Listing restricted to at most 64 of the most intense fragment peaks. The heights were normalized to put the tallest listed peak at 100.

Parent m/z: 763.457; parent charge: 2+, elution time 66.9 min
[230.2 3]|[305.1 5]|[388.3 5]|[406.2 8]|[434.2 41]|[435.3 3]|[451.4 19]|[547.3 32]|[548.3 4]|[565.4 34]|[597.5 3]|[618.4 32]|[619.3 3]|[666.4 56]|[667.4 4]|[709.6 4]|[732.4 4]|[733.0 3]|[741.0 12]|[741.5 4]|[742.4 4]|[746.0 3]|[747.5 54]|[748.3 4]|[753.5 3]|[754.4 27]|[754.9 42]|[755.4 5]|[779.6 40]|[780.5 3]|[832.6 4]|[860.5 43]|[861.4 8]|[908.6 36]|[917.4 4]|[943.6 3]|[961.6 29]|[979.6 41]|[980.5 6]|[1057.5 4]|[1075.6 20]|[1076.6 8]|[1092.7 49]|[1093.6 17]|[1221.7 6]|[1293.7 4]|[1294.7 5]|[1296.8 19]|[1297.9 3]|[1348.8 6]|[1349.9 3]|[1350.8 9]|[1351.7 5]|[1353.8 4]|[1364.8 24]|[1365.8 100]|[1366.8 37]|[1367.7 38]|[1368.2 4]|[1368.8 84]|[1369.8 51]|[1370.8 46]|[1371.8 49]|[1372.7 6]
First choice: [TMTpro]-ELAEITNK[TMTpro], 99%
Calculated monoisotopic mass: 1524.9009 Da
Cleavages seen: 7 of 7
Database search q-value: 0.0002
Organism: Streptomyces formicae
Residues whose order the peaks leave open: none
Matched peaks: 406.2 (a1); 434.2 (b1); 435.3 (b1 isotope); 451.4 (y1); 565.4 (y2); 618.4 (b3); 619.3 (b3 isotope); 666.4 (y3); 667.4 (y3 isotope); 747.5 (b4); 748.3 (b4 isotope); 754.9 (p-H2O 2+); 779.6 (y4); 780.5 (y4 isotope); 832.6 (a5); 860.5 (b5); 861.4 (b5 isotope); 908.6 (y5); 943.6 (b6-H2O); 961.6 (b6); 979.6 (y6); 980.5 (y6 isotope); 1057.5 (b7-H2O); 1075.6 (b7); 1076.6 (b7 isotope); 1092.7 (y7); 1093.6 (y7 isotope)

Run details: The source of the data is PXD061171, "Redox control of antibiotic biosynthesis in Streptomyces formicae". This one is from Streptomyces formicae. The sample: material: whole-cell biomass; medium: SFM agar; time: 5 days growth. The protease here was trypsin. Acquisition: CID on Orbitrap Eclipse. Expect fragment mass errors of up to 0.5 m/z.